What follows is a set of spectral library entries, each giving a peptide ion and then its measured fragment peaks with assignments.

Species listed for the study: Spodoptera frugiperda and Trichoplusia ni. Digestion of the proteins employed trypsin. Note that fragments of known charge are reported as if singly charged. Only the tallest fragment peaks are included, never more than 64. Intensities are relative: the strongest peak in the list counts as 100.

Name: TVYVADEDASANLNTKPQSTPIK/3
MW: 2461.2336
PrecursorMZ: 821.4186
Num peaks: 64
120.081 9
129.102 15 y1-H2O
130.087 6 y1-NH3
136.076 72 Imm-Y
147.113 12 y1
150.055 4
151.063 5
157.097 4
173.129 100 a2
175.119 6
183.149 7 internal-PI-CO
187.071 7 internal-AD
201.123 62 b2
211.144 5 internal-PI
214.053 13
228.134 11 internal-NL
232.140 4
235.144 48 internal-VY-CO
238.119 5
245.077 7 internal-DE
249.090 14
256.130 8
263.139 24 internal-VY
276.102 4
316.114 5 internal-ADE
319.165 10
327.203 4 internal-TKP
349.151 8
355.198 6
357.249 31 y3
360.103 8 internal-DED
364.187 33 b3
417.218 11
431.141 7 internal-ADED
458.299 4 y4
536.272 6
545.329 5 y5
546.261 5
571.201 5
575.285 5
593.294 25
709.326 8
770.441 57 y7
785.437 5 y15++
856.396 13
898.538 8 y8
971.422 13
999.586 7 y9
1113.626 20 y10
1134.485 12
1226.710 12 y11
1235.531 9
1340.755 16 y12
1395.560 19
1411.801 5 y13
1498.821 9 y14
1498.832 9
1570.858 6
1684.887 6 y16
1813.936 7 y17
1928.958 8 y18
1981.978 4 y19-H2O
1999.985 25 y19
2099.055 4 y20
Probability: 0.99

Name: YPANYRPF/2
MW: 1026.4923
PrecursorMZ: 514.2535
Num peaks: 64
110.072 5
112.087 4 Imm-R-NH3
119.049 5
120.081 6 Imm-F
129.102 17
136.076 88 Imm-Y
141.102 35 internal-PA-CO
143.118 15
147.044 9
147.113 5
169.097 22 internal-PA
169.133 3
171.113 12
175.119 14
183.149 9
185.165 4
197.128 5
200.139 8
211.144 5
212.103 4
228.134 22
233.128 16 a2
254.146 4
261.123 11 b2
263.139 19 y2
267.117 8
283.140 9 y4-NH3++
303.145 6
311.171 4
313.223 10
339.203 12
341.146 4
368.233 4
389.251 7
391.234 8
402.214 4 y3-NH3
411.235 9
419.242 6 y3
428.262 24
434.214 7 internal-NYR
505.251 12 prec-H2O++
527.331 7
582.304 15 y4
585.277 3
602.305 10 internal-PANYR
620.315 5
628.380 8
667.388 5
679.316 7 y5-NH3
685.399 44
696.346 56 y5
700.382 5
707.315 5
717.366 8
719.347 4
750.357 5 y6-NH3
767.383 100 y6
778.352 4
816.398 5
847.410 7 y7-NH3
855.505 6
864.436 61 y7
891.402 13
912.526 21
Probability: 0.99

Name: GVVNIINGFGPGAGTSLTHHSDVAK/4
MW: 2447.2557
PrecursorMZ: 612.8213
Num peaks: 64
110.072 15 Imm-H
120.045 8
120.081 75 Imm-F
127.087 18
129.102 80 a2
130.086 14 y1-NH3
131.118 15
136.076 8
141.102 23
146.060 11
147.113 23 y1
155.082 18
157.097 20 b2
169.097 47
172.072 7
174.055 23
175.119 20
183.113 8
200.139 44 y2-H2O
211.108 20
211.143 7
212.103 9 internal-GPG
214.119 27
218.150 16 y2
228.134 22
240.134 33
255.145 9
256.166 8 b3
283.140 7 internal-GPGA
285.156 8 internal-ING
287.138 8
304.166 22
313.187 8 internal-VVN
317.218 15 y3
327.203 10 internal-VNI
384.226 9
466.266 7 b5-NH3
483.295 7 b5
519.280 10 y5
599.386 7
656.335 19 y6
681.302 62
688.341 11
752.339 38
759.380 13
793.395 18 y7
823.377 18
856.431 69
894.440 13 y8
920.429 100
948.514 10
978.568 9
1094.561 12 y10
1095.579 12
1161.530 13
1224.698 12
1233.603 21
1235.608 7 y12-NH3
1252.627 33 y12
1323.665 12 y13
1380.685 32 y14
1459.726 10 y15-H2O
1477.738 58 y15
1534.756 28 y16
Probability: 0.99

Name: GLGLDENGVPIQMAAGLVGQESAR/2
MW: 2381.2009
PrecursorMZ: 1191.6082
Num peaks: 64
120.081 3
129.103 1
136.076 3
143.118 2 a2
171.113 3 b2
175.119 5 y1
183.149 4 internal-PI-CO
201.124 2 internal-LD-CO
211.144 2 internal-PI
228.135 4 b3
229.118 2 internal-LD
245.076 2 internal-DE
272.124 2
282.181 3
286.140 3 internal-GLD
301.113 1 internal-ENG
313.223 2
333.188 5 y3
337.150 2
339.203 4 internal-PIQ
359.120 1 internal-DEN
410.239 2
416.139 4 internal-DENG
419.194 2
422.166 2
438.233 2 b5-H2O
456.245 2 b5
462.229 2 y4
470.245 2 internal-PIQM
510.298 3
515.204 2
519.223 4
567.279 1 b6-H2O
569.219 1
586.237 3
640.284 1
647.312 11 y6
654.309 2
682.307 3 b7-NH3
721.317 2
725.307 2
738.337 1 b8-H2O
739.326 4 b8-NH3
746.379 6 y7
782.422 2
792.385 2
810.401 3
820.385 4
827.434 1
837.406 7 b9-H2O
855.425 2 b9
859.466 2 y8
916.485 8 y9
987.523 8 y10
1058.559 9 y11
1189.602 11 y12
1300.631 2 y13-NH3
1317.657 9 y13
1388.721 4
1475.744 1
1509.771 4
1527.795 100 y15
1562.782 2
1683.887 4 y17
Probability: 0.99